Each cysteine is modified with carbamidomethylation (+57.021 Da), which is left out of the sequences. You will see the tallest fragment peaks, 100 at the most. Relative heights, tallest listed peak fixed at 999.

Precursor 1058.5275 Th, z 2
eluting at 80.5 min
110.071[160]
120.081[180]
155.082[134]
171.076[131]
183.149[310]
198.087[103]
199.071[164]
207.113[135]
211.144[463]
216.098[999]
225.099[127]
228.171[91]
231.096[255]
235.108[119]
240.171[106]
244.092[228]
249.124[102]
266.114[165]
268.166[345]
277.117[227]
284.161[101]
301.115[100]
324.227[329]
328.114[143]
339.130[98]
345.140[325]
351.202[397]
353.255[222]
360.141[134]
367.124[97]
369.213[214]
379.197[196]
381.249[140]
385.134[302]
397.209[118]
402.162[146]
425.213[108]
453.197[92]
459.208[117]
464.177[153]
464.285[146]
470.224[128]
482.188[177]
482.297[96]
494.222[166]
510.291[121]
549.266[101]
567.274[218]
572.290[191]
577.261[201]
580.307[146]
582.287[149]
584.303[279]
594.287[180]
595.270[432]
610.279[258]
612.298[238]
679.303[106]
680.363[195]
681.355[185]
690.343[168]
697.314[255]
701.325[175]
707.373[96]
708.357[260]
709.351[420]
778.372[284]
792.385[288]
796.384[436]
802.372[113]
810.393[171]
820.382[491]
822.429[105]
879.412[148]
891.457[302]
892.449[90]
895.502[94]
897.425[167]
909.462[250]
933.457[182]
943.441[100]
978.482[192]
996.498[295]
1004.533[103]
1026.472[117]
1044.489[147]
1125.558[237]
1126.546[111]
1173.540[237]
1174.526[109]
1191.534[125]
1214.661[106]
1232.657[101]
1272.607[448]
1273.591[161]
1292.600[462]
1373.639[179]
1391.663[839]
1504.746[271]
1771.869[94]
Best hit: TNEGPLIVTEELHSLSFET (prob. 0.99)
Modified residues: none
Precursor error: +1.5 ppm
Source protein: Signal transducer and activator of transcription 1-alpha/beta (STAT1, P42224)
Position in protein: 419-437
Neutral mass: 2115.040 Da
Order not shown by the fragments: T1-N2, P5-L6, T9-E11, H13-T19
Annotated peaks:
820.382  y7
933.457  y8 +L
1292.600  y11 +TEE
1391.663  y12 +V
1504.746  y13 +I
216.098  b2 +TN
345.140  b3 +E
402.162  b4 +G
612.298  b6 +PL
231.096  y2-18
802.372  y7-18
1044.489  y9-18
1173.540  y10-18
1373.639  y12-18
198.087  b2-18
199.071  b2-17
328.114  b3-17
385.134  b4-17
482.188  b5-17
594.287  b6-18
595.270  b6-17
707.373  b7-18
708.357  b7-17
584.303  a6
268.166  int. GPL
301.115  int. NEG
324.227  int. PLI
360.141  int. TEE
381.249  int. GPLI
397.209  int. EGPL
425.213  int. HSLS
459.208  int. VTEE
110.071  imm(H)
120.081  imm(F)

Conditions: Sample: Homo sapiens. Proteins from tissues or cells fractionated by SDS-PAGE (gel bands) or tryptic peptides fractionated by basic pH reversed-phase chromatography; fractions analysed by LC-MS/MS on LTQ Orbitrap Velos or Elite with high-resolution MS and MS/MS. Sample details: clinical group: histologically normal; time: adult; material: B cells; extract: basic reversed-phase peptide fractionation; method: basic reversed-phase fractionation, LTQ Orbitrap Elite; fraction: 10. Ion dissociation was performed by HCD.